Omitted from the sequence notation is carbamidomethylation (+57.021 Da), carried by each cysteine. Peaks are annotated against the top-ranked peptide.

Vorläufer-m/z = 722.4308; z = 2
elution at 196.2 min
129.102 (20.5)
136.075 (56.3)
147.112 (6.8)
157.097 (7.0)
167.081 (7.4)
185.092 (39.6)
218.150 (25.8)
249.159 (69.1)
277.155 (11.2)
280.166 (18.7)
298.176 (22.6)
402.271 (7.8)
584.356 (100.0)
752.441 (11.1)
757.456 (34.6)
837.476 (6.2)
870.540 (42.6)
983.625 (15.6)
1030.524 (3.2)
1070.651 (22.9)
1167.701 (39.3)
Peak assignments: 147.11 y1+ +K, 218.15 y2+ +A, 402.27 y4+ +AI, 757.46 y7+ +NQI, 870.54 y8+ +L, 983.63 y9+ +I, 1070.65 y10+ +S, 1167.70 y11+ +P, 584.36 y11++, 277.16 b2+ +LY, 129.10 y1-H2O+, 249.16 a2+, 157.10 internal PS-CO, 167.08 internal PS-H2O, 185.09 internal PS, 280.17 internal PSI-H2O, 298.18 internal PSI, 136.08 Imm-Y
Plausible peptides:
* LYPSILNQIAIAK [very high, 99%]
Chemical formula: C68H114N16O18 | Calculated mass: 1442.8497 Da | Precursor error: -1.8 ppm | Matched intensity: 96% | Bonds covered: 8 of 12 | Protein: Protein kinase (yeaG, Q88QU0) | Protein's organism: Pseudomonas putida

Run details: The analysed material came from Pseudomonas putida KT2440. Conditions of this sample: strain: PaW85 (KT2440 isogenic); material: whole cells; genotype: wild type; medium: M9 glucose + casamino acids; time: mid-log phase. Digest: trypsin. The spectra were recorded on LTQ Orbitrap XL.